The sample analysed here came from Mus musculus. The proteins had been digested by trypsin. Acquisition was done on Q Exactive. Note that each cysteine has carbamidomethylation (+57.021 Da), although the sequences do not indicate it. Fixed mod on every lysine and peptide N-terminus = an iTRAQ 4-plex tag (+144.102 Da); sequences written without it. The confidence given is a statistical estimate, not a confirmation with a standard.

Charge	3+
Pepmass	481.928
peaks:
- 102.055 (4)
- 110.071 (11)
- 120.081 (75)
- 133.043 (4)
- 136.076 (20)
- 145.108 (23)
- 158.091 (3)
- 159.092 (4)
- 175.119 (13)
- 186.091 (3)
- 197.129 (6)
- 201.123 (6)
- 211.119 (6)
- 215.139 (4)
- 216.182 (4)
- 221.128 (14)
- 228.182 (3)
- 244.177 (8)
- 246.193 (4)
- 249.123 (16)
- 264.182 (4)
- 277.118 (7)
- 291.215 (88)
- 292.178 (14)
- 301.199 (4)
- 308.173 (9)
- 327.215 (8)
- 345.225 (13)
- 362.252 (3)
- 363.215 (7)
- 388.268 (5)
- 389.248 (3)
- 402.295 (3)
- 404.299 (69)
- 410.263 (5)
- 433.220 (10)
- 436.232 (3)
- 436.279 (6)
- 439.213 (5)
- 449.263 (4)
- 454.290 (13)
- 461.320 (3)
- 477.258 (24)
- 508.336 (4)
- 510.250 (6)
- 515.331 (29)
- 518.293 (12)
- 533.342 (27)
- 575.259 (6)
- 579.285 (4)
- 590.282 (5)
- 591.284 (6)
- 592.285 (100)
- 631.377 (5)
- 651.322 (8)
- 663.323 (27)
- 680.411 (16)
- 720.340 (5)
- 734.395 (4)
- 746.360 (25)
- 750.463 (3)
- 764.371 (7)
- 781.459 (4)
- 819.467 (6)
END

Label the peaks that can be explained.
291.22 y1, 404.30 y2, 533.34 y3, 680.41 y4, 781.46 y5, 292.18 b1, 363.22 b2, 477.26 b3, 592.29 b4, 663.32 b5, 764.37 b6, 515.33 y3-H2O, 575.26 b4-NH3, 746.36 b6-H2O, 264.18 a1, 449.26 a3, 221.13 int TF-CO, 249.12 int TF, 277.12 int FE, 102.06 E immonium, 120.08 F immonium, 145.11 cleaved tag

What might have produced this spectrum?
FANDATFEIK
Estimated confidence: very strong, 99%

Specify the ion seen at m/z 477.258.
Peak m/z 477.258 -> b3: the first 3 residues (FAN), charge 1+.

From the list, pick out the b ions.
b1, b2, b3, b4, b5 and b6.